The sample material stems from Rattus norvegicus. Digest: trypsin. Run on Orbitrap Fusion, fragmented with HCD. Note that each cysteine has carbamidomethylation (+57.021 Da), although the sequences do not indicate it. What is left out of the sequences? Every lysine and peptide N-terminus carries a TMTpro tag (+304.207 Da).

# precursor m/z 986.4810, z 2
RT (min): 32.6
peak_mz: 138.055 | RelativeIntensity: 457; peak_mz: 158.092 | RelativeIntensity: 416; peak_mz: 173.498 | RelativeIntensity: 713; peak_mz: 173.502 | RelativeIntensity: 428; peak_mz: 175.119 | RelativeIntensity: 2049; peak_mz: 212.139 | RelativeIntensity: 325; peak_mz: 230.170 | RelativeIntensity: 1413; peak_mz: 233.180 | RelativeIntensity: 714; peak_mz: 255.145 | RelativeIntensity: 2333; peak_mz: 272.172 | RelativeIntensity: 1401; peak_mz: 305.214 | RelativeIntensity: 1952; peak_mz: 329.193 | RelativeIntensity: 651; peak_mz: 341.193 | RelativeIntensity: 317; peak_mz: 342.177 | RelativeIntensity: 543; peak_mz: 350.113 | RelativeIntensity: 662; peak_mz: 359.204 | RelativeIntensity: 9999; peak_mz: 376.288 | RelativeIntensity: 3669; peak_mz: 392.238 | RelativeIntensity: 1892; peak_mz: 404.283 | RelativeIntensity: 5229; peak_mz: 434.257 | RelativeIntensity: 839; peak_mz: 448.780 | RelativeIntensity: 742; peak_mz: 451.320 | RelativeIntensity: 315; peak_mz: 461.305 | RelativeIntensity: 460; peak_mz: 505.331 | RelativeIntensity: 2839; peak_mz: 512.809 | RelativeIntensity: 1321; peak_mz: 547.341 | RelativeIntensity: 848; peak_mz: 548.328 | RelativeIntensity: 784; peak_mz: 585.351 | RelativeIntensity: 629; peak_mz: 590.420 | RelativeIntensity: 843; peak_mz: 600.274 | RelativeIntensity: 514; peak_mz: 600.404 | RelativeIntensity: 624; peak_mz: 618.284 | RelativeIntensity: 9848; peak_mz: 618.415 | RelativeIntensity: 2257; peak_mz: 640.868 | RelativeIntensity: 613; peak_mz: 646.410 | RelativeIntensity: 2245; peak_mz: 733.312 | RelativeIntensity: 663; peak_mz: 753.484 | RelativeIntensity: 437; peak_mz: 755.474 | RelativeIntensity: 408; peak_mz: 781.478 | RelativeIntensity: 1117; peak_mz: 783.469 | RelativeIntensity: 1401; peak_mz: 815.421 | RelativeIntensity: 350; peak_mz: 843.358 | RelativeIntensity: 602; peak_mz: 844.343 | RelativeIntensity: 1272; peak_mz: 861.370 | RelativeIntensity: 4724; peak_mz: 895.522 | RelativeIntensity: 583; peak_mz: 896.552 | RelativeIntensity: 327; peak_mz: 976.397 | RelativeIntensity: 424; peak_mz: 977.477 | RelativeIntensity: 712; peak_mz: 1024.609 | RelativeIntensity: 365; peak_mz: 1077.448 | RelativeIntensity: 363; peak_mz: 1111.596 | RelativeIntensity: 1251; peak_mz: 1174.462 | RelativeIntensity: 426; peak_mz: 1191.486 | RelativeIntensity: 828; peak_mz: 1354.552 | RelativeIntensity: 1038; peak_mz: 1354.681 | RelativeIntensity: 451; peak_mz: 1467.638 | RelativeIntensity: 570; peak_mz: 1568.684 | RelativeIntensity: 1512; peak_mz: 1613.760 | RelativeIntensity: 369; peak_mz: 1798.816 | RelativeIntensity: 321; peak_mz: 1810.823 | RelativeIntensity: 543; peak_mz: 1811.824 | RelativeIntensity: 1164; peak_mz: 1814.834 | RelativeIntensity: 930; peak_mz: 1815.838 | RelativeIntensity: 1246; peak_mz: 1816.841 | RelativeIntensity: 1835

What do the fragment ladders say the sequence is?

The neutral mass is 1970.947 Da for the 2+ precursor at m/z 986.4810.

Reading from the C-terminal end, the y series starts at water plus a proton (19.018):
y1 175.119: +156.101 = R
y2 272.172: +97.053 = P
y3 359.204: +87.032 = S
y? 618.284: +259.080 = maybe C(+57.02) + V, or M + Q; order not shown
y? 733.312: +115.028 = D
y? 861.370: +128.058 = Q
y? 976.397: +115.027 = D
y? 1077.448: +101.051 = T
y? 1191.486: +114.038 = N
y? 1354.552: +163.066 = Y
y? 1467.638: +113.086 = L/I
y? 1568.684: +101.046 = T
Remaining mass between the last y ion and MH+: 403.27 = V with the terminal +304.21

Reading the b ions from the N-terminus, with a proton (1.007) as the start:
b1 404.283: +403.276 = V with the terminal +304.21
b2 505.331: +101.048 = T
b3 618.415: +113.084 = L/I
b4 781.478: +163.063 = Y
b5 895.522: +114.044 = N
b7 1111.596: +216.074 = maybe D + T, or E + S; order not shown
b9 1354.681: +243.085 = maybe D + Q, or E + N, or G + W; order not shown
b? 1613.760: +259.079 = a gap that this step does not resolve
Difference between MH+ less water and the last b ion: 340.18 = a gap that this step does not resolve

That gives VTLYNTDQD<gap 259.079>SPR; these steps do not settle the rest. L = Leu or Ile.

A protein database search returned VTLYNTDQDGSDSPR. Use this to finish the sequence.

Gap 259.079 -> GSD (259.080)
Peptide mass: 1970.951 Da (calculated).

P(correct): 0.99
Fragment matches:
359.204	y3+
618.284	y6+
404.283	b1+
861.370	y8+
376.288	a1+
505.331	b2+
255.145	y2-NH3+
618.415	b3+
175.119	y1+
305.214	cleaved tag
1568.684	y14+
272.172	y2+
844.343	y8-NH3+
1111.596	b7+
781.478	b4+
1354.552	y12+
590.420	a3+
1191.486	y11+
977.477	parent-H2O++
733.312	y7+
600.404	b3-H2O+
843.358	y8-H2O+
895.522	b5+
1467.638	y13+
342.177	y3-NH3+
600.274	y6-H2O+
1354.681	b9+
753.484	a4+
1174.462	y11-NH3+
976.397	y9+
158.092	y1-NH3+
1613.760	b12+
1077.448	y10+
341.193	y3-H2O+